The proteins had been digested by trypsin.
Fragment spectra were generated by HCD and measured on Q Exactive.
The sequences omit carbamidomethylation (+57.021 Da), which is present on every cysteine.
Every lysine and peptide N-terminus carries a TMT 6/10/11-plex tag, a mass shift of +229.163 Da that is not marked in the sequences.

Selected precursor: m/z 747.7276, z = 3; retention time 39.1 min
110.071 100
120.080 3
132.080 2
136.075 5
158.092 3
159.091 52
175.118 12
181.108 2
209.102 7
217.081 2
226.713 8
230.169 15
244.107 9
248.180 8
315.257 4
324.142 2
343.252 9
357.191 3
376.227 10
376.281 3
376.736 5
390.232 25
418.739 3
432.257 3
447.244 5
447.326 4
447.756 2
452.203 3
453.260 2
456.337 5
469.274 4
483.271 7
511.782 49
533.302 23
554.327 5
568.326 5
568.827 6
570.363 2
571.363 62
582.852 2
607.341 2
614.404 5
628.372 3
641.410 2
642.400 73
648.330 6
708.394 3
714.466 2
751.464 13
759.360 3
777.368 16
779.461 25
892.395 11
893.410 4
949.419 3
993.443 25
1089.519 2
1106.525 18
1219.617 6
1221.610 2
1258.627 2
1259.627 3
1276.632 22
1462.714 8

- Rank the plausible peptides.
  #1 ILDAHWGLLTDEDTSGLR | 99%

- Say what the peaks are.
  y1 at 175.12, y4 at 432.26, y5 at 533.30, y6 at 648.33, y7 at 777.37, y8 at 892.40, y9 at 993.44, y10 at 1106.53, y11 at 1219.62, y12 at 1276.63, y13 at 1462.71, y16 2+ at 893.41, b1 at 343.25, b2 at 456.34, b3 at 571.36, b4 at 642.40, b5 at 779.46, b5 2+ at 390.23, b6 2+ at 483.27, b7 2+ at 511.78, b8 2+ at 568.33, y1-NH3 at 158.09, y7-H2O at 759.36, y12-H2O at 1258.63, a1 at 315.26, a4 at 614.40, a5 at 751.46, int AH-CO at 181.11, int AH at 209.10, int TD at 217.08, int WG at 244.11, int HW at 324.14, int WGL at 357.19, int AHWG at 452.20, imm H at 110.07, imm W at 159.09, cleaved tag at 230.17, b8 2+ M+1 at 568.83, y12-H2O M+1 at 1259.63

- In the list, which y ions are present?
  y1, y4, y5, y6, y7, y8, y9, y10, y11, y12, y13 and y16.

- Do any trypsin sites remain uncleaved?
  Zero.